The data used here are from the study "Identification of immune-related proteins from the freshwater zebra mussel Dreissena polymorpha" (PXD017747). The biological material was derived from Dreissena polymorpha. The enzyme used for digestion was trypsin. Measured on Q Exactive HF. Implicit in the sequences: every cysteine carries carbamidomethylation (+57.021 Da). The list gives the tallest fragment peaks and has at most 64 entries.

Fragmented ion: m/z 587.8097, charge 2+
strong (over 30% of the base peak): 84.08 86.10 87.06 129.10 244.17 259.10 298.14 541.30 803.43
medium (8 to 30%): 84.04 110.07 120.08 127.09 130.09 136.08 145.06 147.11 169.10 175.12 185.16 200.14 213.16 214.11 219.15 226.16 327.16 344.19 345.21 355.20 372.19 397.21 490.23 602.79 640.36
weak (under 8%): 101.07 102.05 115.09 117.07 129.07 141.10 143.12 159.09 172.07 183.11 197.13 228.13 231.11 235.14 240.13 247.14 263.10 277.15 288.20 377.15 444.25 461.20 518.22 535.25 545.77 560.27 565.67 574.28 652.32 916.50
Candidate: SGNIYVPAEPK (confident, 99%)
Modified residues: none; Precursor mass error: +1.6 ppm; Bonds covered: 8 of 10; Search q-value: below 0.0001; Observed mass: 1173.605 Da
Identified fragments: 541.30 y5; 244.17 y2; 259.10 b3; 87.06 N immonium; 86.10 L/I immonium; 129.10 y1-H2O; 298.14 internal PAE; 803.43 y7; 84.08 K-NH3 immonium; 640.36 y6; 145.06 b2; 147.11 y1; 200.14 internal NI-CO; 136.08 Y immonium; 355.20 y3-H2O; 344.19 a4; 169.10 internal PA; 226.16 y2-H2O; 130.09 y1-NH3; 84.04 E-H2O immonium; 372.19 b4; 397.21 internal VPAE; 916.50 y8; 102.05 E immonium; 172.07 internal GN; 518.22 b5-NH3; 117.07 a2; 141.10 internal PA-CO; 277.15 internal IY; 444.25 y4; 228.13 internal NI; 231.11 a3; 197.13 internal VP; 535.25 b5